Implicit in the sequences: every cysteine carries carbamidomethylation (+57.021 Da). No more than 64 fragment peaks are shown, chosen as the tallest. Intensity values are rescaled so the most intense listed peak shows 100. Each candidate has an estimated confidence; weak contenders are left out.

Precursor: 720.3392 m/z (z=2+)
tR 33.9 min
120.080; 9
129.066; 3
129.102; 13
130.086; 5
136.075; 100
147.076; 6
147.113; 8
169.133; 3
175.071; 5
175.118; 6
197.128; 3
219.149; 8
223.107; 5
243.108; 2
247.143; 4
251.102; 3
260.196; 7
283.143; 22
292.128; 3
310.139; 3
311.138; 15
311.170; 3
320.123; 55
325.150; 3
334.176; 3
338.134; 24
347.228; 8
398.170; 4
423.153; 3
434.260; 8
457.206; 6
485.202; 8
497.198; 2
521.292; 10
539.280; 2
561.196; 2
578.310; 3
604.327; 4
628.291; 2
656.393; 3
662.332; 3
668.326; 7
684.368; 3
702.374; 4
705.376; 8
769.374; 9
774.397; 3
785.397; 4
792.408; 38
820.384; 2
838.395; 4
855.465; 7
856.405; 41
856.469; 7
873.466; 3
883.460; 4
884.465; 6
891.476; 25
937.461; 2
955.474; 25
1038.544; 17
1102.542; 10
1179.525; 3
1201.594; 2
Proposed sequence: SSYFVSTM[Oxidation]SSSIK
Match confidence: 99%
Modifications: oxidation on M8
Monoisotopic mass: 1438.6650 Da
Error: -0.8 ppm
Share of listed intensity explained: 86%
Protein: Core histone macro-H2A.1 (MACROH2A1, O75367)
Position in protein: 332-344
Precursor neutral mass: 1438.664 Da
Residues whose order the peaks leave open: none
Fragment matches: 147.113 = y1, 260.196 = y2, 347.228 = y3, 434.260 = y4, 521.292 = y5, 668.326 = y6, 769.374 = y7, 856.405 = y8, 955.474 = y9, 1102.542 = y10, 175.071 = b2, 338.134 = b3, 485.202 = b4, 129.102 = y1-18, 130.086 = y1-17, 604.327 = y6-64, 705.376 = y7-64, 792.408 = y8-64, 838.395 = y8-18, 891.476 = y9-64, 937.461 = y9-18, 1038.544 = y10-64, 320.123 = b3-18, 147.076 = a2, 310.139 = a3, 457.206 = a4, 219.149 = FV-28 internal, 223.107 = SY-28 internal, 247.143 = FV internal, 251.102 = SY internal, 283.143 = YF-28 internal, 311.138 = YF internal, 334.176 = FVS internal, 398.170 = SYF internal, 423.153 = STM[Oxidation]S internal, 120.080 = Imm-F, 136.075 = Imm-Y

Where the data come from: Sample species: Homo sapiens. Note that fragmentation was by HCD.